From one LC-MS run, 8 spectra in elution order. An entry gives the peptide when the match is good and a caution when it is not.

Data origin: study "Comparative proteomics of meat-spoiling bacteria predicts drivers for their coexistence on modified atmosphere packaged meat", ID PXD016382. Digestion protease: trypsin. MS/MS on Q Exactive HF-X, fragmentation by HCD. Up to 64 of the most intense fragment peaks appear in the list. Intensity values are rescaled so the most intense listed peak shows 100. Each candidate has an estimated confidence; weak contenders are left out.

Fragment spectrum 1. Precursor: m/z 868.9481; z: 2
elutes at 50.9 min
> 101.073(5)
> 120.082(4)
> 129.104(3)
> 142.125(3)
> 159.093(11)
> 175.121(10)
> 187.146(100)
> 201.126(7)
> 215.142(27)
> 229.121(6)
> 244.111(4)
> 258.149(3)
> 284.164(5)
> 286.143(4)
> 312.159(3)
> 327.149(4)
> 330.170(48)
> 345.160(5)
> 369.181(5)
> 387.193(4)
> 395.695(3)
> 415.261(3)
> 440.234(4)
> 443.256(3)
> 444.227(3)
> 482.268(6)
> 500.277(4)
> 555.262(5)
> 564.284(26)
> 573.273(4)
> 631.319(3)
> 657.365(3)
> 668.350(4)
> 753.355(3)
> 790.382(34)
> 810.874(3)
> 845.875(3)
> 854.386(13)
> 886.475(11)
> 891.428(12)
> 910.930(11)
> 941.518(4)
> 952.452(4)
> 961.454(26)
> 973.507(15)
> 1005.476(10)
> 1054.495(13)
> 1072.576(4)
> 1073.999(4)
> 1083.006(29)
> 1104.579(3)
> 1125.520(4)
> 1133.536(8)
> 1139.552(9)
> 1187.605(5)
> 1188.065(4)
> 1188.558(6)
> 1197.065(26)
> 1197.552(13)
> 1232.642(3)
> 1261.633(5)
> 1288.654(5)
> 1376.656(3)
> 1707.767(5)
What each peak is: {"175.121": "y1 +R", "886.475": "y8", "973.507": "y9 +S", "1072.576": "y10 +V", "1187.605": "y11 +D", "1288.654": "y12 +T", "201.126": "b2 +IS", "284.164": "b3-18", "120.082": "imm(F)"}
Candidate: ISTFTDVSPEAVVESR (90%)
Mass error: +10.8 ppm | Measured neutral mass: 1735.882 Da

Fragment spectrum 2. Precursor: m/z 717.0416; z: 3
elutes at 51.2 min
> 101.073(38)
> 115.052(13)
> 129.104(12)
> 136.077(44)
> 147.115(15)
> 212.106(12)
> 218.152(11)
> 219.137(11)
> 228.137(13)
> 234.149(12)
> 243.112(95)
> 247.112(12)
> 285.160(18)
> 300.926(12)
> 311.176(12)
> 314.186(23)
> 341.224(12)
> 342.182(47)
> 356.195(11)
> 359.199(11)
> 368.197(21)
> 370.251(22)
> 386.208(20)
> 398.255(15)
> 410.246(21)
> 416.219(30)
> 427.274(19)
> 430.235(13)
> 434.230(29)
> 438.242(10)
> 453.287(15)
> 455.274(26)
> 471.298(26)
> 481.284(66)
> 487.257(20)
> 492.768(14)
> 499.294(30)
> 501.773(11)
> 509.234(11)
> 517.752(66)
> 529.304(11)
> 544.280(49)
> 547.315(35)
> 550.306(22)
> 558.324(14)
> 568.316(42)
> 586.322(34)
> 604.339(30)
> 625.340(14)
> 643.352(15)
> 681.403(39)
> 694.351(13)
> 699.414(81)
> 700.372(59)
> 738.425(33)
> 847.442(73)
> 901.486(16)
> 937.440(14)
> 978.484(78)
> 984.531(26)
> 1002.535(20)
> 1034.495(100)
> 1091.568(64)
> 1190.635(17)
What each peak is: {"147.115": "y1 +K", "234.149": "y2 +S", "694.351": "y6", "937.440": "y8 +NE", "1034.495": "y9 +P", "517.752": "y9^2", "625.340": "b6", "738.425": "b7 +L", "901.486": "b8 +Y", "1002.535": "b9 +T", "501.773": "b9^2", "129.104": "y1-18", "509.234": "b5-17", "984.531": "b9-18", "492.768": "b9-18^2", "314.186": "GQK internal", "453.287": "QKPV internal", "101.073": "imm(Q)", "136.077": "imm(Y)"}
Candidate: DGQKPVLYTLPNESEMLSK (99%)
Mass error: +11.9 ppm | Measured neutral mass: 2148.103 Da
Probable co-eluting peptide: GGQVLMFGVGGPDAK, 2+, precursor 716.88. Ions: b2 115.052, y2 218.152, b3 243.112, b4 342.182, y4 430.235, y5 487.257, y6 544.280, y7 643.352, y8 700.372, y9 847.442, y10 978.484, y11 1091.568, y12 1190.635

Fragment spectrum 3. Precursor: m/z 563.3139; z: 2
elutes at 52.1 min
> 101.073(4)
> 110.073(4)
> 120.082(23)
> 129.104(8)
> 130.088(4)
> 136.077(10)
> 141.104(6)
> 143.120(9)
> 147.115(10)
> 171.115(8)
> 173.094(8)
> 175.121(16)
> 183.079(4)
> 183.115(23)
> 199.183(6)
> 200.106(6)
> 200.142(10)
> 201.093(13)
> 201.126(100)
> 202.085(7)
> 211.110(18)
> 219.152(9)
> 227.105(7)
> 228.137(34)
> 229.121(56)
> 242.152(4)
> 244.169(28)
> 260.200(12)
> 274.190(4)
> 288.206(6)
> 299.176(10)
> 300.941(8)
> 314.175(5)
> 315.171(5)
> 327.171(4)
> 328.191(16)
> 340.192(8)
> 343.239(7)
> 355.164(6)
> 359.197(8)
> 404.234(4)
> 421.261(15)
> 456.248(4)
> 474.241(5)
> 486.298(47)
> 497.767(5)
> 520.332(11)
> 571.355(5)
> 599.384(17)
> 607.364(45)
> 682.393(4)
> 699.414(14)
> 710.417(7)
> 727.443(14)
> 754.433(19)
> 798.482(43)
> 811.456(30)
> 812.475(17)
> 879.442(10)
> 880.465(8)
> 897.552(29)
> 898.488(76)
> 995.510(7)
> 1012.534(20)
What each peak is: {"175.121": "y1 +R", "274.190": "y2 +V", "421.261": "y3 +F", "520.332": "y4 +V", "607.364": "y5 +S", "754.433": "y6 +F", "811.456": "y7 +G", "898.488": "y8 +S", "1012.534": "y9 +N", "228.137": "b2 +LN", "315.171": "b3 +S", "404.234": "y3-17", "995.510": "y9-17", "497.767": "y9-18^2", "211.110": "b2-17", "355.164": "b4-17", "200.142": "a2", "120.082": "imm(F)"}
Candidate: LNSGFSVFVR (99%)
Mass error: +13.7 ppm | Source protein: Adenine deaminase (ade, A0ABM9UYW2) | Taxon: Leuconostoc gasicomitatum | Measured neutral mass: 1124.613 Da

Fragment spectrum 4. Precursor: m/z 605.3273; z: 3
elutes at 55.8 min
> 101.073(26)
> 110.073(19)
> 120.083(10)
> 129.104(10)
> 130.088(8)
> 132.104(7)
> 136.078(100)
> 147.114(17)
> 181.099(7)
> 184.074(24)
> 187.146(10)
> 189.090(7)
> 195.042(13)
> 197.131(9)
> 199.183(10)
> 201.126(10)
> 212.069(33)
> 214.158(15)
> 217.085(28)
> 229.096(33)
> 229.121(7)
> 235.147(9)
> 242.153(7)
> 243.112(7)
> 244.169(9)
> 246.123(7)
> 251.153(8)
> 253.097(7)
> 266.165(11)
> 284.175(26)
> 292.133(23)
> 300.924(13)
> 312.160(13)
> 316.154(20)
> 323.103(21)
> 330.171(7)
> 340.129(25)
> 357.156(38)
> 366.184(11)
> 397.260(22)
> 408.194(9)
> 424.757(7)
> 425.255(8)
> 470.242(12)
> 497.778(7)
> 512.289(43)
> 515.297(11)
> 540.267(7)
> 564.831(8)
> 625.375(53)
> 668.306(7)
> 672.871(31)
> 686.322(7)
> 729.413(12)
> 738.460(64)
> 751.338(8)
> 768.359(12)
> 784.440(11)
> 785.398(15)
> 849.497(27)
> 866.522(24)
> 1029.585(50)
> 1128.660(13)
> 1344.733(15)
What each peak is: {"147.114": "y1 +K", "284.175": "y2 +H", "397.260": "y3 +L", "512.289": "y4 +D", "625.375": "y5 +I", "738.460": "y6 +L", "866.522": "y7 +Q", "1029.585": "y8 +Y", "515.297": "y8^2", "1128.660": "y9 +V", "564.831": "y9^2", "1344.733": "y11 +SE", "672.871": "y11^2", "729.413": "y12^2 +I", "229.096": "b2 +NN", "357.156": "b3 +Q", "470.242": "b4 +I", "686.322": "b6 +SE", "129.104": "y1-18", "130.088": "y1-17", "266.165": "y2-18", "849.497": "y7-17", "424.757": "y7-18^2", "425.255": "y7-17^2", "784.440": "y13-18^2", "212.069": "b2-17", "340.129": "b3-17", "668.306": "b6-18", "768.359": "b7-17", "189.090": "SE-28 internal", "201.126": "IS internal", "214.158": "QI-28 internal", "217.085": "SE internal", "229.121": "EV internal", "242.153": "QI internal", "243.112": "NQ internal", "251.153": "LH internal", "292.133": "YQ internal", "312.160": "ISE-18 internal", "316.154": "SEV internal", "330.171": "ISE internal", "366.184": "DLH internal", "101.073": "imm(Q)", "110.073": "imm(H)", "136.078": "imm(Y)"}
Candidate: NNQISEVYQLIDLHK (99%)
Mass error: +12.7 ppm | Measured neutral mass: 1812.960 Da

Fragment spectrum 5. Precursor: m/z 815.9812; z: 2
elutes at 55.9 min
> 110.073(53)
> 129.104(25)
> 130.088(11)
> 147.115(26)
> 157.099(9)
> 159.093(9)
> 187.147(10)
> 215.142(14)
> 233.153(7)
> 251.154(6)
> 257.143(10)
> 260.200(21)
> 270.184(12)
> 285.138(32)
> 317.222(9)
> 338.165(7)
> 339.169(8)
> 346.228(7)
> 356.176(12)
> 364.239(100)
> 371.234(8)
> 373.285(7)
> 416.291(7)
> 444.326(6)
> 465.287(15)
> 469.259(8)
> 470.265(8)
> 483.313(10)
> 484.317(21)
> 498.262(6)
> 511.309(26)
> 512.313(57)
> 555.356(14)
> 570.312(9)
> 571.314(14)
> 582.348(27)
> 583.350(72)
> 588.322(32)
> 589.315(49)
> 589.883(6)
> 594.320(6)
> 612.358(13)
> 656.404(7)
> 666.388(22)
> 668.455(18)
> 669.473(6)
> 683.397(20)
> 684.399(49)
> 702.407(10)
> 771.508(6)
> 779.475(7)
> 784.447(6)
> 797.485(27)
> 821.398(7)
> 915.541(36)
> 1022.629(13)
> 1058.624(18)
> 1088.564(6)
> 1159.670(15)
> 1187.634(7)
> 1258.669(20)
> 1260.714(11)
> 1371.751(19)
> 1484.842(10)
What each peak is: {"147.115": "y1 +K", "260.200": "y2 +L", "373.285": "y3 +L", "444.326": "y4 +A", "339.169": "b3 +[Gln->pyro-Glu]-QIN", "821.398": "b7", "1088.564": "b10 +PGL", "1187.634": "b11 +V", "594.320": "b11^2", "1258.669": "b12 +A", "1371.751": "b13 +L", "1484.842": "b14 +L", "129.104": "y1-18", "130.088": "y1-17"}
Candidate: [Gln->pyro-Glu]-QINDNPRPGLVALLK (90%)
Mass error: +16.9 ppm | Measured neutral mass: 1629.948 Da

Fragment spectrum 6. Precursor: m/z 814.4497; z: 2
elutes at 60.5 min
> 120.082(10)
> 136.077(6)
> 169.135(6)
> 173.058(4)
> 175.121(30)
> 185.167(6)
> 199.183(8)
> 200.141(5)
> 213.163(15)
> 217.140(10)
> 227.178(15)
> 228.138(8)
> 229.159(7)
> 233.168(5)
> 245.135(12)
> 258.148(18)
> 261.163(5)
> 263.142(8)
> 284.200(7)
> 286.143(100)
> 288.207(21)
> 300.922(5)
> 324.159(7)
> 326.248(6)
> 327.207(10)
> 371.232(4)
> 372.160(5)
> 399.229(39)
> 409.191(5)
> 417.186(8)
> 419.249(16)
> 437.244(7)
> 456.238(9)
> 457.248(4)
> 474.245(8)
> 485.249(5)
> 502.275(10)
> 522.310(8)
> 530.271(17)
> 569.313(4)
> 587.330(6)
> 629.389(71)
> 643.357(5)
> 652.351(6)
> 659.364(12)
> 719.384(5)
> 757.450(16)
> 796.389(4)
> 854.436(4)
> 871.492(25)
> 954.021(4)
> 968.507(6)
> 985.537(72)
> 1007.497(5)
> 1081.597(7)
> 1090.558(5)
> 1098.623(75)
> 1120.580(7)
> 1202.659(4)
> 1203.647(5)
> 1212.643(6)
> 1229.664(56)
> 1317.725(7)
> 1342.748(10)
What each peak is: {"175.121": "y1 +R", "288.207": "y2 +I", "419.249": "y3 +M", "629.389": "y5 +PL", "757.450": "y6 +Q", "871.492": "y7 +N", "985.537": "y8 +N", "1098.623": "y9 +L", "1229.664": "y10 +M", "1342.748": "y11 +L", "173.058": "b2 +DG", "286.143": "b3 +L", "399.229": "b4 +L", "530.271": "b5 +M", "643.357": "b6 +L", "968.507": "y8-17", "1081.597": "y9-17", "1212.643": "y10-17", "258.148": "a3", "371.232": "a4", "502.275": "a5", "199.183": "LL-28 internal", "200.141": "LN-28 internal", "217.140": "LM-28 internal", "227.178": "LL internal", "228.138": "LN internal", "245.135": "LM internal", "284.200": "GLL internal"}
Candidate: DGLLMLNNQPLMIR (99%)
Mass error: +16.1 ppm | Measured neutral mass: 1626.885 Da

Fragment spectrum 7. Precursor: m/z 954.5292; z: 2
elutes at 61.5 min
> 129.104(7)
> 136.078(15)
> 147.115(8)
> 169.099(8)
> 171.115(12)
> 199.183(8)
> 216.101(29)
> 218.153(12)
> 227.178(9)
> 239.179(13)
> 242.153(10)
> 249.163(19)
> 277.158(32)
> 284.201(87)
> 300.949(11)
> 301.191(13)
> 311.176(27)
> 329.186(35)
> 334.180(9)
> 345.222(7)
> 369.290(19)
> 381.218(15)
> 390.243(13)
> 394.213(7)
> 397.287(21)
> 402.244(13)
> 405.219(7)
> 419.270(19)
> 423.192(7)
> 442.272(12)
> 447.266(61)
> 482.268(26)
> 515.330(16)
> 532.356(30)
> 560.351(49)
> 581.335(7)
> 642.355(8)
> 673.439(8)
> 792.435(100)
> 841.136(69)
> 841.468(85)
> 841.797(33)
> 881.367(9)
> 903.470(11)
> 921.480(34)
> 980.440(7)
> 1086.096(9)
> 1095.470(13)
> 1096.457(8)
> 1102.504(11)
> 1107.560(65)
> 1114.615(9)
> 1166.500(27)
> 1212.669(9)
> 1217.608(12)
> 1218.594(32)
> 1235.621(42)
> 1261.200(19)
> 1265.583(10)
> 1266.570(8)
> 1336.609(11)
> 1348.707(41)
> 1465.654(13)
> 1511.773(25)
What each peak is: {"147.115": "y1 +K", "218.153": "y2 +A", "381.218": "y3 +Y", "482.268": "y4 +T", "581.335": "y5 +V", "792.435": "y7 +PN", "921.480": "y8 +E", "1107.560": "y9 +W", "1235.621": "y10 +Q", "1348.707": "y11 +I", "1511.773": "y12 +Y", "171.115": "b2 +LG", "284.201": "b3 +I", "397.287": "b4 +L", "560.351": "b5 +Y", "673.439": "b6 +I", "129.104": "y1-18", "903.470": "y8-18", "1217.608": "y10-18", "1218.594": "y10-17", "369.290": "a4", "532.356": "a5", "199.183": "IL-28 internal", "227.178": "IL internal", "242.153": "IQ internal", "249.163": "LY-28 internal", "277.158": "LY internal", "311.176": "PNV internal", "390.243": "ILY internal", "405.219": "YIQ internal", "447.266": "GILY internal", "136.078": "imm(Y)"}
Candidate: LGILYIQWEPNVTYAK (50%) or IGILYIQWEPNVTYAK (50%)
Measured neutral mass: 1907.044 Da
Probable co-eluting peptide: NTLIEAVADVDDDLM[Oxidation]EK, 2+, precursor 953.96. Ions: b2 216.101, b3 329.186, b4 442.272, b6 642.355, y7 881.367, y8 980.440, y9 1095.470, y10 1166.500, y12 1336.609, y13 1465.654

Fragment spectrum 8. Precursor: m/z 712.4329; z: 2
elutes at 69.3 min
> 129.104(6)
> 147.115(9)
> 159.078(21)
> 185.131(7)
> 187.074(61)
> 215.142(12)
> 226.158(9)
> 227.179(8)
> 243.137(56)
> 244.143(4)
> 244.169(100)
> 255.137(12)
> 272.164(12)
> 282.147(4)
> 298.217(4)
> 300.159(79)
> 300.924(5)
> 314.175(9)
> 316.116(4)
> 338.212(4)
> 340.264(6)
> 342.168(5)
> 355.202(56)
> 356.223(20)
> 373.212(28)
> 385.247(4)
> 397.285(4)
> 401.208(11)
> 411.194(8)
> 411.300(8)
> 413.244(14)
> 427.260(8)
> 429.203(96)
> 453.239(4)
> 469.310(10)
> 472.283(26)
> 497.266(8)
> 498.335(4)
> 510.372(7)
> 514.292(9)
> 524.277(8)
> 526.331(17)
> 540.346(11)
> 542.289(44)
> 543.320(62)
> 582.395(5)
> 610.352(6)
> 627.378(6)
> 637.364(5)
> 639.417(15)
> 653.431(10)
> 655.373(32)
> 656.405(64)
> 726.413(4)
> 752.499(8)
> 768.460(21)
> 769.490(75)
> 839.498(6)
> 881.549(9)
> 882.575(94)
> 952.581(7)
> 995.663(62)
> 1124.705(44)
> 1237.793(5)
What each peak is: {"147.115": "y1 +K", "244.169": "y2 +P", "373.212": "y3 +E", "472.283": "y4 +V", "543.320": "y5 +A", "656.405": "y6 +L", "769.490": "y7 +L", "385.247": "y7^2", "882.575": "y8 +L", "995.663": "y9 +I", "498.335": "y9^2", "1124.705": "y10 +E", "1237.793": "y11 +L", "187.074": "b2 +DA", "300.159": "b3 +L", "429.203": "b4 +E", "542.289": "b5 +I", "655.373": "b6 +L", "768.460": "b7 +L", "881.549": "b8 +L", "952.581": "b9 +A", "129.104": "y1-18", "226.158": "y2-18", "355.202": "y3-18", "282.147": "b3-18", "411.194": "b4-18", "524.277": "b5-18", "637.364": "b6-18", "159.078": "a2", "272.164": "a3", "401.208": "a4", "514.292": "a5", "627.378": "a6", "185.131": "AL internal", "215.142": "LE-28 internal", "227.179": "IL internal", "243.137": "LE internal", "298.217": "LLA internal", "314.175": "ALE internal", "338.212": "LEI-18 internal", "340.264": "ILL internal", "356.223": "LEI internal", "397.285": "LLAV internal", "411.300": "LLLA internal", "413.244": "LAVE internal", "427.260": "ALEI internal", "469.310": "LEIL internal"}
Candidate: DALEILLLAVEPK (99%)
Mass error: +12.5 ppm | Source protein: Uncharacterized protein (C122C_1866, A0ABP2AZ52) | Taxon: Leuconostoc gasicomitatum | Measured neutral mass: 1422.851 Da